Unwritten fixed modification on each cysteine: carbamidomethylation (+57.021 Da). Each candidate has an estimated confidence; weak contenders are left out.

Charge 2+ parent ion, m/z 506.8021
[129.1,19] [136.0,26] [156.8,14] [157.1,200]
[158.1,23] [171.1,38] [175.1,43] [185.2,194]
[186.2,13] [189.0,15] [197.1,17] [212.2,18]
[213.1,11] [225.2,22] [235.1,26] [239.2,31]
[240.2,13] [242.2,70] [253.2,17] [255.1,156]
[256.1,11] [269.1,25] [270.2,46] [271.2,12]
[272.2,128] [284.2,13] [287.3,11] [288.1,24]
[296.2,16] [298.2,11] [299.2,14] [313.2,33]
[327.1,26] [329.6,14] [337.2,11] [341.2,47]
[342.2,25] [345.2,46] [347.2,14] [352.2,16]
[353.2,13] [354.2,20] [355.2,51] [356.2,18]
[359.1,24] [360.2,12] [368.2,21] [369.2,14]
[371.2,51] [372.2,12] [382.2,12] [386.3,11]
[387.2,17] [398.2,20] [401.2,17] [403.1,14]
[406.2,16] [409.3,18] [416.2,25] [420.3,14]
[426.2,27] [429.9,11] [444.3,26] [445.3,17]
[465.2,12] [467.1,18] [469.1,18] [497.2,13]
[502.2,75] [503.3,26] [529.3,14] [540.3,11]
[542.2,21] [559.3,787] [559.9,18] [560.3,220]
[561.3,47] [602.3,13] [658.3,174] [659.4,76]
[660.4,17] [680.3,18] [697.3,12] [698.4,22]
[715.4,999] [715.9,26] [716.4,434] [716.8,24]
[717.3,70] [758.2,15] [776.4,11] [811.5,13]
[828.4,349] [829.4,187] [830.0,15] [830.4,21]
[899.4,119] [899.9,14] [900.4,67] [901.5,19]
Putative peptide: LAIGVGMVPR
Conf.: near certain
PTMs: none; Molecular formula: C45H81N13O11S; Mass error: -0.3 ppm; Backbone bonds with an ion: 9 of 9; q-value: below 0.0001; Protein: Sodium/hydrogen exchanger (Tery_1631, Q115B7); Organism: Trichodesmium erythraeum; Observed mass: 1011.590 Da
Explained peaks: 157.1 (a2 or y1-H2O) | 175.1 (y1) | 185.2 (b2) | 255.1 (y2-NH3) | 270.2 (a3) | 272.2 (y2) | 354.2 (y3-NH3) | 355.2 (b4) | 356.2 (b4 isotope) | 371.2 (y3) | 372.2 (y3 isotope) | 502.2 (y4) | 503.3 (y4 isotope) | 542.2 (y5-NH3) | 559.3 (y5) | 658.3 (y6) | 659.4 (y6 isotope) | 698.4 (y7-NH3) | 715.4 (y7) | 828.4 (y8) | 829.4 (y8 isotope) | 899.4 (y9)

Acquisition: Species sampled: Trichodesmium erythraeum IMS101. Sample conditions: strain: IMS101. Protease: trypsin. The measurements were made on Orbitrap Fusion. Expect fragment mass errors of up to 0.5 m/z.